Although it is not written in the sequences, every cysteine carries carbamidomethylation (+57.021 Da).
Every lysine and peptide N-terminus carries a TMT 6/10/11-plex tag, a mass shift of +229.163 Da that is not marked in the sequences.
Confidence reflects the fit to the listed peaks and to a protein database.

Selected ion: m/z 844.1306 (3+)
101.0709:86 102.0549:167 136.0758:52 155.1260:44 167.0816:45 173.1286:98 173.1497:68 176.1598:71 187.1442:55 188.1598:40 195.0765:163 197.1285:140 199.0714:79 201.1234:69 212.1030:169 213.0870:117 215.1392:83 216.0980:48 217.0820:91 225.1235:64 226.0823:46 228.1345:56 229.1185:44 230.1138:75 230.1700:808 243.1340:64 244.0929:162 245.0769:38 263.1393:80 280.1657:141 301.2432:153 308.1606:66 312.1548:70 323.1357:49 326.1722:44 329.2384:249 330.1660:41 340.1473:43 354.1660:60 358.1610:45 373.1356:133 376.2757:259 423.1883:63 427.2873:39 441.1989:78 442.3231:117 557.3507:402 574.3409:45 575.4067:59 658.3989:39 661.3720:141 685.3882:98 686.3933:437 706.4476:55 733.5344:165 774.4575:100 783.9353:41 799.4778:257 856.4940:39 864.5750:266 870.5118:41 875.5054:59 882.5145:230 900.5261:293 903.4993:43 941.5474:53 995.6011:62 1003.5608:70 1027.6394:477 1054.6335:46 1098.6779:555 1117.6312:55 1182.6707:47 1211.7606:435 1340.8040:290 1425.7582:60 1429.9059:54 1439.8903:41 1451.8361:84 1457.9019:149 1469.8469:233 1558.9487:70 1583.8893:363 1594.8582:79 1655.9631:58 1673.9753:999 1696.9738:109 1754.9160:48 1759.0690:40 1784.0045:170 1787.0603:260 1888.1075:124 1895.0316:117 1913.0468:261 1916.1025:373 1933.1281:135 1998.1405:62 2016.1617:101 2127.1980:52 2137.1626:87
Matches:
* M(ox)QIESLNEELAYMKK	confident, 99%
PTMs: oxidation on M1
Elemental formula: C103[13C]12H191N22[15N]3O33S2
Monoisotopic mass: 2529.3791 Da
Error: -3.6 ppm
Matched intensity: 38%
Bond coverage: 12 of 14
Measured neutral mass: 2529.370 Da
Termini: one end was not made by the enzyme
What each peak is:
Imm-Q 101.07
Imm-E 102.05
Imm-Y 136.08
tag ion 230.17
internal IES-H2O 312.15
internal IES 330.17
internal NEE 373.14
y1 376.28
y2 733.53
y9-NH3 2+ 783.94
y3 864.58
y4 1027.64
y5 1098.68
y6 1211.76
y7 1340.80
y8-H2O 1451.84
y8 1469.85
y9 1583.89
y10 1696.97
y11 1784.00
y12-H2O 1895.03
y12 1913.05
y14-NH3 2137.16

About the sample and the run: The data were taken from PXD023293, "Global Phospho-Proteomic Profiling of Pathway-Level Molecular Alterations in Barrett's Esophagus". Sample origin: Homo sapiens. The sample: material: esophageal biopsy; multiplexed: Barrett's esophagus, paired adjacent normal and non-Barrett's control biopsies. Proteolysis was carried out with trypsin. Instrument = Q Exactive HF-X. Peaks come from MaxQuant's processed lists, in which most multiply charged fragments are given as 1+.